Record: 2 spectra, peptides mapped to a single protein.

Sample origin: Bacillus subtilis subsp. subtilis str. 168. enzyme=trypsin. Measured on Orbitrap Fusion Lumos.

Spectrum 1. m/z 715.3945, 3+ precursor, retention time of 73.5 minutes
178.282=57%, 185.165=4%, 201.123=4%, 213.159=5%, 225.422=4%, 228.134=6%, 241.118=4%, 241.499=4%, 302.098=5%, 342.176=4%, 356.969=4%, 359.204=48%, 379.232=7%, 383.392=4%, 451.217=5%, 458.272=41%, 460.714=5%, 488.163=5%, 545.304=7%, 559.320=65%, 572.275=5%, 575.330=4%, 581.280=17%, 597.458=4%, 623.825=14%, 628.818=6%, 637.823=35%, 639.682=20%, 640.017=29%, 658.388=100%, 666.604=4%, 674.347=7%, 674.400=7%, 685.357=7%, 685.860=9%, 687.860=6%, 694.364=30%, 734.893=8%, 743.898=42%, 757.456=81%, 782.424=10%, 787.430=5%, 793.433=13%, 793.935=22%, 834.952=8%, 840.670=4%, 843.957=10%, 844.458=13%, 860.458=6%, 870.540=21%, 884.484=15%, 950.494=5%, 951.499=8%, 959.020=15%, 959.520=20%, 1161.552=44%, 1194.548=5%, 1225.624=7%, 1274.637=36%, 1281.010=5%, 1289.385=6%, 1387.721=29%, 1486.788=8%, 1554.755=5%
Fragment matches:
- y3 +PSR, 359.204
- y4 +V, 458.272
- y5 +T, 559.320
- y6 +V, 658.388
- y7 +V, 757.456
- y7²⁺, 379.232
- y8 +L, 870.540
- b5, 575.330
- b6 +V, 674.400
- b8 +GE, 860.458
- b11 +ADD, 1161.552
- b11²⁺, 581.280
- b12 +L, 1274.637
- b12²⁺, 637.823
- b13 +L, 1387.721
- b13²⁺, 694.364
- b14 +V, 1486.788
- b14²⁺, 743.898
- b15²⁺ +V, 793.433
- b16²⁺ +T, 843.957
- y3-NH3, 342.176
- b11-H2O²⁺, 572.275
- b12-H2O²⁺, 628.818
- b13-H2O²⁺, 685.357
- b14-H2O²⁺, 734.893
- b16-H2O²⁺, 834.952
- b17-H2O²⁺, 884.484
- internal LV-CO, 185.165
- internal TV, 201.123
- internal LV, 213.159
- internal ADD, 302.098
- b13-H2O²⁺ iso1, 685.860
- b15²⁺ iso1, 793.935
- b16²⁺ iso1, 844.458
Best candidate: RLGFTVGEADDLLVVTVPSR (confidence 99%)

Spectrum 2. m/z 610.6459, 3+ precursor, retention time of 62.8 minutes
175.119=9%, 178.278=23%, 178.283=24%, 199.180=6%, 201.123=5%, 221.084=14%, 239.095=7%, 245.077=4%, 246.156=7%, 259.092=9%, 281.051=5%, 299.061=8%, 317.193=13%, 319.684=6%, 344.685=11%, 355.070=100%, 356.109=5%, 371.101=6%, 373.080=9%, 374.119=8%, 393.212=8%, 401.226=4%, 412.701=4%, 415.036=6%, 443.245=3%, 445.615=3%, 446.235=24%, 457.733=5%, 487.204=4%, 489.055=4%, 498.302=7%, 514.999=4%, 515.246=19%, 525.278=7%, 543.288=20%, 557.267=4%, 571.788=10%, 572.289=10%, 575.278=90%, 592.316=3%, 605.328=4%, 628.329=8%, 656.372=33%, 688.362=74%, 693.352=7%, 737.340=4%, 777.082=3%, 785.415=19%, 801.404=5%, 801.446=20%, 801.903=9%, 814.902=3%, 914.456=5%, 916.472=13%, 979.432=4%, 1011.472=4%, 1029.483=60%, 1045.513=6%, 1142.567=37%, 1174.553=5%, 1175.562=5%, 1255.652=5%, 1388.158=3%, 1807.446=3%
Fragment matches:
- y1 +R, 175.119
- y2 +A, 246.156
- y3 +A, 317.193
- y4 +E, 446.235
- y5 +E, 575.278
- y6 +I, 688.362
- y6²⁺, 344.685
- y7 +L, 801.446
- y7²⁺, 401.226
- y8 +D, 916.472
- y9 +E, 1045.513
- y10 +E, 1174.553
- b5, 543.288
- b6 +I, 656.372
- b7 +E, 785.415
- b7²⁺, 393.212
- b8 +E, 914.456
- b8²⁺, 457.733
- b9 +D, 1029.483
- b9²⁺, 515.246
- b10 +L, 1142.567
- b10²⁺, 571.788
- b11 +I, 1255.652
- b11²⁺, 628.329
- y5-H2O, 557.267
- b5-H2O, 525.278
- b6-H2O²⁺, 319.684
- b9-H2O, 1011.472
- internal ED, 245.077
- internal EE, 259.092
- internal EED-H2O, 356.109
- internal EED, 374.119
- internal IEED, 487.204
- b10²⁺ iso1, 572.289
- y10 iso1, 1175.562
Best candidate: RGDITIEEDLIEEAAR (confidence 99%)

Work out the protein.
Phenylalanine--tRNA ligase beta subunit (pheT, P17922).

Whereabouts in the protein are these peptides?
RLGFTVGEADDLLVVTVPSR (440-459), RGDITIEEDLIEEAAR (460-475).

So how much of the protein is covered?
Residue count: 36 covered of 804 total (4%).